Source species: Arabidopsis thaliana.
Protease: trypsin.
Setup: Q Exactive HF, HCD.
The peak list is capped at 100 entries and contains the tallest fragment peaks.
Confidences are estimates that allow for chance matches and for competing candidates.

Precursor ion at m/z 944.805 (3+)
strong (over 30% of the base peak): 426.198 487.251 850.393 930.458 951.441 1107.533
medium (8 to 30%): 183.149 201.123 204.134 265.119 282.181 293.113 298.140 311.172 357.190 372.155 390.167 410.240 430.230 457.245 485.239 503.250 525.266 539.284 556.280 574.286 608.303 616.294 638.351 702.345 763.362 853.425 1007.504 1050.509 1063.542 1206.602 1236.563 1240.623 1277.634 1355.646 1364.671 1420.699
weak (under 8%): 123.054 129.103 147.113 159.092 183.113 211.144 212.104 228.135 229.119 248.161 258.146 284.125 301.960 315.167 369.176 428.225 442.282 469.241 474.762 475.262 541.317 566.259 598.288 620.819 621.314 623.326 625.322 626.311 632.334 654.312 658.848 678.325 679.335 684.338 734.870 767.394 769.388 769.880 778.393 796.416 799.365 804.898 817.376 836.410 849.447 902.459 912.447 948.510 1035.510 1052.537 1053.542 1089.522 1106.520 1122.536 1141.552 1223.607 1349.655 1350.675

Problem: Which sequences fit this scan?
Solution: EYPIAQDLPNVDISAVGVTSFEGPEGK (firm)

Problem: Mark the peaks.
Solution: 129.103 is y1-H2O, 147.113 is y1, 183.113 is int. IS-H2O, 183.149 is int. PI-CO, 201.123 is int. IS, 204.134 is y2, 211.144 is int. PI, 212.104 is int. PN, 228.135 is int. AVG, 229.119 is int. DL, 258.146 is int. SAV, 265.119 is a2, 282.181 is int. PIA, 284.125 is int. EGP, 293.113 is b2, 311.172 is int. PNV, 315.167 is y3-H2O, 372.155 is b3-H2O, 390.167 is b3, 410.240 is int. PIAQ, 426.198 is int. PNVD, 430.230 is y4, 469.241 is y5-H2O, 485.239 is b4-H2O, 487.251 is y5, 503.250 is b4, 525.266 is int. PIAQD, 539.284 is int. PNVDI, 556.280 is b5-H2O, 574.286 is b5, 598.288 is y6-H2O, 616.294 is y6, 626.311 is int. PNVDIS, 638.351 is int. PIAQDL, 684.338 is b6-H2O, 702.345 is b6, 763.362 is y7, 799.365 is b7-H2O, 817.376 is b7, 850.393 is y8, 902.459 is a8, 912.447 is b8-H2O, 930.458 is b8, 951.441 is y9, 1050.509 is y10, 1089.522 is y11-H2O, 1107.533 is y11, 1141.552 is b10, 1206.602 is y12, 1240.623 is b11, 1277.634 is y13, 1355.646 is b12, 1364.671 is y14
Probable second peptide in the scan: IGWIALNDPEGVFETTK [z=2] - 248.161 is y2, 357.190 is b3, 541.317 is b5, 625.322 is y5, 1007.504 is y9, 1122.536 is y10, 1349.655 is y12, 1420.699 is y13